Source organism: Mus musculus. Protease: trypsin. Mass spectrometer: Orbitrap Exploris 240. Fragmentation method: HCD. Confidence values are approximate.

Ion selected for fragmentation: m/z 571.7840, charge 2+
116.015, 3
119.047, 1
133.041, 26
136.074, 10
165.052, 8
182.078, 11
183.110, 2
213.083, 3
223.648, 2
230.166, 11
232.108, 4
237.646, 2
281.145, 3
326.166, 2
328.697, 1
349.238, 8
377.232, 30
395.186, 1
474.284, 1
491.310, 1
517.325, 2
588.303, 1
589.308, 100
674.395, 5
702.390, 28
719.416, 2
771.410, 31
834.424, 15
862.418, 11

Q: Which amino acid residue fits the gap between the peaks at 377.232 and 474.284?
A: The gap comes to 97.052. The residue that fits is proline (P), residue mass 97.053.

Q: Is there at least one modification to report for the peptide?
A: Yes, this peptide has a TMT 6/10/11-plex tag on the N-terminus and carbamidomethylation on C5.

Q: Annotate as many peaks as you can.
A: 182.078 y1, 281.145 y2, 377.232 b1, 474.284 b2, 589.308 b3, 702.390 b4, 862.418 b5, 349.238 a1, 674.395 a4, 834.424 a5, 213.083 internal PD, 326.166 internal PDL, 133.041 Imm-C(cam), 136.074 Imm-Y, 230.166 whole tag

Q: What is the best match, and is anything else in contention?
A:
1. [+229.1629]-FPDLC[+57.0215]VY, probability 99%

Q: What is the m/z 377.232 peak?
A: The peak at m/z 377.232 belongs to b1, i.e. the first residue (F), charge 1+.